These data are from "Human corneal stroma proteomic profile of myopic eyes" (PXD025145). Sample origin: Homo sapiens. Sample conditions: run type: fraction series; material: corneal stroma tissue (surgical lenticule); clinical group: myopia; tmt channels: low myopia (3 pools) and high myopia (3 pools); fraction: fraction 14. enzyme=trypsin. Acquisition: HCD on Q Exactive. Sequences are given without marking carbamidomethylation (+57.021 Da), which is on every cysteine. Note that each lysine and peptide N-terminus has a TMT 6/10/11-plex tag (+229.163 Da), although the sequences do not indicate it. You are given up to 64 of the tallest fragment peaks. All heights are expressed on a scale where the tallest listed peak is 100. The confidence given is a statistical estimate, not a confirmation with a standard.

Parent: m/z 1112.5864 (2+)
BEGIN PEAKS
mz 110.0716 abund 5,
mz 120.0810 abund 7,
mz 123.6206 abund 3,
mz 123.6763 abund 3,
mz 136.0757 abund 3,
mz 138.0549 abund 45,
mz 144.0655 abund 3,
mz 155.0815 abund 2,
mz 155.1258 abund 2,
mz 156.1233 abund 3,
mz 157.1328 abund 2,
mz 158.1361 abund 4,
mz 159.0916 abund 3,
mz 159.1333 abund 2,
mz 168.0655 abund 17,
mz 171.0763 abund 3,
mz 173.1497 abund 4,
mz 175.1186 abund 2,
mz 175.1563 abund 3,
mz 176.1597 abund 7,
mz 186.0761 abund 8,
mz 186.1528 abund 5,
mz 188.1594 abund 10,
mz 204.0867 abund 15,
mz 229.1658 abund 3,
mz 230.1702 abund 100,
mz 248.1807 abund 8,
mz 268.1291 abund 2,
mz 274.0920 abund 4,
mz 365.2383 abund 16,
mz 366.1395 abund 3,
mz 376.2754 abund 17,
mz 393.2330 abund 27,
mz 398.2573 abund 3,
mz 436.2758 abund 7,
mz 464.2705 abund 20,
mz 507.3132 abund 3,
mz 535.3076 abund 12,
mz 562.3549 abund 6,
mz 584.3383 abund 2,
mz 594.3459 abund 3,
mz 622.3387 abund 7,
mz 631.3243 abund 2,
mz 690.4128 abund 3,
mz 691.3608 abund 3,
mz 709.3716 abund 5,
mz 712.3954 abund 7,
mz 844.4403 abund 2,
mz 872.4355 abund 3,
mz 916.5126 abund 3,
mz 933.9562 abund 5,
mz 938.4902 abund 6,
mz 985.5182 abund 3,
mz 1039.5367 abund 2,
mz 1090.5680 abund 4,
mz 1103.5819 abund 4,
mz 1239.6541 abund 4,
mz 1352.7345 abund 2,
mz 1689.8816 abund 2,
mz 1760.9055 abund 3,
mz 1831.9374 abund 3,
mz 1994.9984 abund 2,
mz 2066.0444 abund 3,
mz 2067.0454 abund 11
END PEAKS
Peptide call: YAASSYLSLTPEQWK + a sodium ion in place of a proton (+21.982 Da) (site open), very likely
Precursor neutral mass: 2223.158 Da
Peak assignments: 376.2754 -> y1 | 562.3549 -> y2 | 690.4128 -> y3 | 938.4902 -> y5 | 1039.5367 -> y6 | 1239.6541 -> y8 | 1352.7345 -> y9 | 1760.9055 -> y13 | 1831.9374 -> y14 | 393.2330 -> b1 | 464.2705 -> b2 | 535.3076 -> b3 | 622.3387 -> b4 | 709.3716 -> b5 | 872.4355 -> b6 | 985.5182 -> b7 | 691.3608 -> b5-H2O | 365.2383 -> a1 | 436.2758 -> a2 | 507.3132 -> a3 | 594.3459 -> a4 | 844.4403 -> a6 | 1103.5819 -> precursor-H2O^2 | 136.0757 -> immonium Y | 159.0916 -> immonium W | 230.1702 -> cleaved tag